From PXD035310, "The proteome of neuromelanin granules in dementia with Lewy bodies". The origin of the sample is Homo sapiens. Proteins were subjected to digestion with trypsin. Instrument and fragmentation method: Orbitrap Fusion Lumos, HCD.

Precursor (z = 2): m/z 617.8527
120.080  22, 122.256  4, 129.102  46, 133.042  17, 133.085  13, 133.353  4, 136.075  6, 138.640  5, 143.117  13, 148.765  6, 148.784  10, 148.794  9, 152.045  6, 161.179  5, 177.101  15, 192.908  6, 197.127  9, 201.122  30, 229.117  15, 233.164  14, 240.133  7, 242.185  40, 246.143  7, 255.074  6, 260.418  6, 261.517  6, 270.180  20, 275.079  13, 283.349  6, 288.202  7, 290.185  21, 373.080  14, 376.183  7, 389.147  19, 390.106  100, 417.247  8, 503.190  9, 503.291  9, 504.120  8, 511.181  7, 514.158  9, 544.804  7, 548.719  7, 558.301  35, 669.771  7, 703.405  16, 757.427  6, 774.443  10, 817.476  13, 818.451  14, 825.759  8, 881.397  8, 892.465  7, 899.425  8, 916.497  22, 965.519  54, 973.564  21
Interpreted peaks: 558.30 y4, 818.45 y6 +FL, 965.52 y7 +F, 270.18 b2 +(+57.02)-VI, 417.25 b3 +F, 774.44 b6 +FLP, 129.10 a1, 242.19 a2, 120.08 Imm-F
Suggested sequence: (+57.02)-VIFFLPWQK - about even
Precursor neutral mass: 1233.691 Da